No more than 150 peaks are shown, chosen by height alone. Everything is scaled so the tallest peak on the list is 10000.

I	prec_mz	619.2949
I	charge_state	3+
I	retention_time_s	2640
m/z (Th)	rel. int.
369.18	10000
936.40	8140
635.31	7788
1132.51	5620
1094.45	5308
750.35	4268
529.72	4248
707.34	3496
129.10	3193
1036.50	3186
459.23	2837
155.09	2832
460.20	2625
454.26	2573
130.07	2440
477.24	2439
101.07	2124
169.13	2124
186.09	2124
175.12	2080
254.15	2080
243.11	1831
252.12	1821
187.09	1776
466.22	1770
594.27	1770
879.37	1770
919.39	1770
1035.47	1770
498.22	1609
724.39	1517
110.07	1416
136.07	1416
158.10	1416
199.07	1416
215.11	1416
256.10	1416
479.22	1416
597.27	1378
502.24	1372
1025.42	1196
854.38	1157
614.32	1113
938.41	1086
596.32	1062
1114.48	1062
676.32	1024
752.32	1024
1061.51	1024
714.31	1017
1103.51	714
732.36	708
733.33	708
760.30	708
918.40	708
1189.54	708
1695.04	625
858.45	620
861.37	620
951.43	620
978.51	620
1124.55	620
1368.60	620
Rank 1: GANPGVDLPVGEDSAQSSR
Match probability: 99%
Modifications: none
Monoisotopic mass: 1854.8708 Da
Bonds covered: 9 of 18
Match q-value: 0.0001
Source protein: Valine--tRNA ligase (valS, Q8NN37)
Location: 582-600
Taxon: Corynebacterium glutamicum
Observed mass: 1854.863 Da
Order not fixed by the main ion series: G1-N3, P4-L8, S14-A15, Q16-S18
Peak annotations:
int. PGVD: 369.18
y9: 936.40
y6: 635.31
y11: 1132.51
y7: 750.35
b8-NH3: 707.34
y4-H2O: 459.23
y4: 477.24
a2: 101.07
y1: 175.12
int. PGV: 254.15
b3: 243.11
y8: 879.37
y9-NH3: 919.39
y10: 1035.47
int. PVGED: 498.22
a3: 215.11
b6-NH3: 479.22
y9-H2O: 918.40
y8-H2O: 861.37

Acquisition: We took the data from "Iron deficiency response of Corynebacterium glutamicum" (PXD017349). Organism: Corynebacterium glutamicum ATCC 13032. Conditions of this sample: strain: ATCC 13032; genotype: wild type; material: cells; medium: glucose minimal medium; time: late exponential phase; treatment: regular iron; dose: 36 µM iron. Proteolysis was carried out with trypsin. Source instrument: TripleTOF 6600.